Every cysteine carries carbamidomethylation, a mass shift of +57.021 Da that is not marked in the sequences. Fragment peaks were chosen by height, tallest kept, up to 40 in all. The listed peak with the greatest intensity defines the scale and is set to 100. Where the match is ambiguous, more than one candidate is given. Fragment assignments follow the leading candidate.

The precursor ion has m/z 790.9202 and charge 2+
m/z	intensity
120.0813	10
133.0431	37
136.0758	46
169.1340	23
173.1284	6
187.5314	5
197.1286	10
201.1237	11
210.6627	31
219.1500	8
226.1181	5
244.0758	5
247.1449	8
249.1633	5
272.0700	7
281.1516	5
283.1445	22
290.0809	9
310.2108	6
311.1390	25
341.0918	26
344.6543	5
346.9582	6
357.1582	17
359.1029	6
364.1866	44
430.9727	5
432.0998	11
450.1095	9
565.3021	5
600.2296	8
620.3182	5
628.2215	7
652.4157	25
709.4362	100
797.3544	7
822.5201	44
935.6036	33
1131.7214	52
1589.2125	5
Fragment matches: 133.0431 (immonium C(cam)), 169.1340 (int. PV-CO), 197.1286 (int. PV), 272.0700 (b2-H2O), 290.0809 (b2), 310.2108 (int. PVL), 357.1582 (int. CPV), 432.0998 (b3-H2O), 450.1095 (b3), 628.2215 (b5-H2O), 652.4157 (y6), 709.4362 (y7), 822.5201 (y8), 935.6036 (y9), 1131.7214 (y11)
Rank 1: ECCPVLLGPPLLGR
Probability: 90%
Mods: only the fixed ones
Error: +2.8 ppm
Intensity explained: 55%
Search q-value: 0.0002
From protein: Monocarboxylate transporter 1 (SLC16A1, P53985)
Protein positions: 398-411
Neutral mass: 1579.826 Da
Peptide ends: one end was not made by the enzyme

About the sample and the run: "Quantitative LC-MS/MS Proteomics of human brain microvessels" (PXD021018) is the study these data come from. The sample is from Homo sapiens. Label-free quantitative proteomics of microvessels isolated from human brain samples to measure drug-metabolizing enzymes, transporters and other proteins for use in physiologically based pharmacokinetic models. The samples are individual donor brains. Conditions of this sample: material: brain microvessels; extract: tryptic peptides (FASP). The sample was digested using trypsin. The measurements used Q Exactive HF as the mass spectrometer and HCD for fragmentation.